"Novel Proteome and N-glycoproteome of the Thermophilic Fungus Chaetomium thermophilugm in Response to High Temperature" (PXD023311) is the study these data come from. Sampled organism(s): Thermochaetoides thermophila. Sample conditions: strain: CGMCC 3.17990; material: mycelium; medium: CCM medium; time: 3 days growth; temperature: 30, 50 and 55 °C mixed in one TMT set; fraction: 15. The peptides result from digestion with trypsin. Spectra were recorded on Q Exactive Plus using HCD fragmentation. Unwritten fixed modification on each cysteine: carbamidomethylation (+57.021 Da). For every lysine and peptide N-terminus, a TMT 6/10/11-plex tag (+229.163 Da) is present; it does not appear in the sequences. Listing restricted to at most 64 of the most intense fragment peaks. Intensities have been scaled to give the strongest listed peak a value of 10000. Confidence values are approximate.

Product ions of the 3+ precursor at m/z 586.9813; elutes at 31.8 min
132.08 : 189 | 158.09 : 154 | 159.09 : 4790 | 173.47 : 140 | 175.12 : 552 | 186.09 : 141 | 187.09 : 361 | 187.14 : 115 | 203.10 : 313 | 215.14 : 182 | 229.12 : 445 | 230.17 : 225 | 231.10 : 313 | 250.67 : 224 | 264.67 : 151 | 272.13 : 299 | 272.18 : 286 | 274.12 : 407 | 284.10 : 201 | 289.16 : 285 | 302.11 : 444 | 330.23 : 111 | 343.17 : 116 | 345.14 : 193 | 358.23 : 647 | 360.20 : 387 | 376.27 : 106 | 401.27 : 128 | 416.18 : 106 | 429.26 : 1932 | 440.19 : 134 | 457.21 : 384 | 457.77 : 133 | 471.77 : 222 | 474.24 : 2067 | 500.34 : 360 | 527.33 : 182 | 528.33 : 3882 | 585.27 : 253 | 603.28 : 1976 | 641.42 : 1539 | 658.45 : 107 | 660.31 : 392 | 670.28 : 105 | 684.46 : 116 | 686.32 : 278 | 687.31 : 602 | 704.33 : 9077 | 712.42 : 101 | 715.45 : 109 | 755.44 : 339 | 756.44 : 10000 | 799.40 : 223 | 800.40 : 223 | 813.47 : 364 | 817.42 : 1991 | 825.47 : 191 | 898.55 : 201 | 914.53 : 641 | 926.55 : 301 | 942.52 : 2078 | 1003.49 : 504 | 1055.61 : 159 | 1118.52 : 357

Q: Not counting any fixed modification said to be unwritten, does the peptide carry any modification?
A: No, none.

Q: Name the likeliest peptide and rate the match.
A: QAVIDWITENANR
Est. probability: 99%

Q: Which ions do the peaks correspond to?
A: b5 (756.44); y6 (704.33); imm W (159.09); b3 (528.33); b6 (942.52); y4 (474.24); y7 (817.42); y5 (603.28); b2 (429.26); b4 (641.42); b1 (358.23); a6 (914.53); y6-NH3 (687.31); y1 (175.12); y8 (1003.49); internal-ID (229.12); internal-DW (302.11); internal-DW-CO (274.12); y3 (360.20); y4-NH3 (457.21); a3 (500.34); y9 (1118.52); internal-TE (231.10); internal-TE-CO (203.10); y2-NH3 (272.13); y2 (289.16); y6-H2O (686.32); y5-H2O (585.27); whole tag (230.17); y7-H2O (799.40); internal-TEN (345.14); internal-IT (215.14); b7 (1055.61); y1-NH3 (158.09); internal-NA (186.09); a2 (401.27); y3-NH3 (343.17); internal-IT-CO (187.14); a1 (330.23); internal-TENA (416.18)

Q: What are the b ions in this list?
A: b1, b2, b3, b4, b5, b6 and b7.

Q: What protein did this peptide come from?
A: Trehalose synthase-like protein (CTHT_0019540, G0S338, Chaetomium thermophilum), residues 611 to 623.

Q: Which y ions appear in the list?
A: y1, y2, y3, y4, y5, y6, y7, y8 and y9.

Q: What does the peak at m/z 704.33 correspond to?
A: That's y6 at m/z 704.33, in other words the last 6 residues (TENANR), charge 1+.